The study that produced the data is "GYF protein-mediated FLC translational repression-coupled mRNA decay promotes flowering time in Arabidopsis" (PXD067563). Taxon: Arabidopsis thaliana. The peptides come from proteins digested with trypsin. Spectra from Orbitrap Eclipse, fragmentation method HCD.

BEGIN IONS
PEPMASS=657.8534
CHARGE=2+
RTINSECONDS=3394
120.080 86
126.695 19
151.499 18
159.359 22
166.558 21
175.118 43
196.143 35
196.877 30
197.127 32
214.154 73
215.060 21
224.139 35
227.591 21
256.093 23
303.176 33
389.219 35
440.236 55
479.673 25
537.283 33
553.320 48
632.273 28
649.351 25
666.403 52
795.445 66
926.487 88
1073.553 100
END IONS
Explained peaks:
- 175.118: y1 +R
- 303.176: y2 +Q
- 440.236: y3 +H
- 553.320: y4 +L
- 666.403: y5 +L
- 795.445: y6 +E
- 926.487: y7 +M
- 1073.553: y8 +F
- 537.283: y8 2+
- 389.219: b3 +QLF
- 224.139: b2-H2O
- 632.273: b5-NH3
- 214.154: a2
- 120.080: imm F
Assignment: QLFMELLHQR
Match confidence: 0.99
Alternative assignments: none close
PTMs: none | Molecular formula: C59H95N17O15S | Monoisotopic mass: 1313.6914 Da | Explained intensity: 73% | Bonds covered: 8 of 9 | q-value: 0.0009 | Precursor neutral mass: 1313.692 Da